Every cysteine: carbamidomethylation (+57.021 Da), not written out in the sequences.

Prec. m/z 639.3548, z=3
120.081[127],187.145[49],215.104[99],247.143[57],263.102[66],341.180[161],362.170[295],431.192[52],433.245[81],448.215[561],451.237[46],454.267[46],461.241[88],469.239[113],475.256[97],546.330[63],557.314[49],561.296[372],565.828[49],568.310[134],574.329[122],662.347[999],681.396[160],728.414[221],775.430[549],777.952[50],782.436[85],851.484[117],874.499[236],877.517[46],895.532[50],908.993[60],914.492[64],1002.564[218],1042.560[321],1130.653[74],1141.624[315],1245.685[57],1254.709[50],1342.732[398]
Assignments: 448.215 y(4); 561.296 y(5); 662.347 y(6); 775.430 y(7); 874.499 y(8); 1002.564 y(9); 1130.653 y(10); 565.828 y(10)²⁺; 1245.685 y(11); 1342.732 y(12); 728.414 y(13)²⁺; 777.952 y(14)²⁺; 851.484 y(15)²⁺; 908.993 y(16)²⁺; 215.104 b(2); 362.170 b(3); 461.241 b(4); 574.329 b(5); 914.492 b(8); 1042.560 b(9); 1141.624 b(10); 1254.709 b(11); 431.192 y(4)-NH3; 557.314 y(10)-NH3²⁺; 433.245 a(4); 546.330 a(5); 247.143 internal-FV; 263.102 internal-DF; 341.180 internal-PDK; 454.267 internal-LPDK; 469.239 internal-PDKQ; 475.256 internal-DFVL; 568.310 internal-PDKQV; 681.396 internal-PDKQVI; 120.081 imm. F
Sequence: VDFVLPDKQVITLGSER 99%
Elemental formula: C86H142N22O27 | Theoretical neutral mass: 1915.0415 Da | Mass error: +0.6 ppm | Share of listed intensity explained: 96% | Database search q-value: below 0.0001 | Residues the ladder does not order: G14-R17

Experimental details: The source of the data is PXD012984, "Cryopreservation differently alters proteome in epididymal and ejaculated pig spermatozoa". The sample analysed here came from Sus scrofa domesticus. Recorded for this sample: material: spermatozoa. Enzyme: trypsin. Spectra were acquired on TripleTOF 5600.